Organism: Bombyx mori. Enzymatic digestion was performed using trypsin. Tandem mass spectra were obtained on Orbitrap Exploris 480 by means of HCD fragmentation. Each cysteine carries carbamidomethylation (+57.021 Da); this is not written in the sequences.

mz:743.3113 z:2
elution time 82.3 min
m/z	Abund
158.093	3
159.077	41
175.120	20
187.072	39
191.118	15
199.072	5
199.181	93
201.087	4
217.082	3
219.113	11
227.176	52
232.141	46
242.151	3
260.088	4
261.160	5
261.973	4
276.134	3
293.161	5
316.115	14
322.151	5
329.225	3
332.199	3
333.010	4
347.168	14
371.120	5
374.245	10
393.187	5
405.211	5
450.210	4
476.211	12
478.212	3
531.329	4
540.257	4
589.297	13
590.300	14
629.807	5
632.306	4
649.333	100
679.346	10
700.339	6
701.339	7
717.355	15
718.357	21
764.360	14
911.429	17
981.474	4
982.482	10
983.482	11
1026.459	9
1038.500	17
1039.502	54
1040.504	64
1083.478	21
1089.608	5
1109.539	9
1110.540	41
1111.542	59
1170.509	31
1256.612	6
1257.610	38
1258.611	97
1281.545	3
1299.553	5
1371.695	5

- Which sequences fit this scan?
  DAESGDFDPFTER 0.99

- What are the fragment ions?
  y1-NH3 (158.09), a2 (159.08), y1 (175.12), b2 (187.07), int(SGD) (260.09), b3 (316.12), y3 (405.21), y5-NH3 (632.31), y5 (649.33), y6 (764.36), y7 (911.43), y8 (1026.46), y9 (1083.48), y10 (1170.51), y11-H2O (1281.55), y11 (1299.55)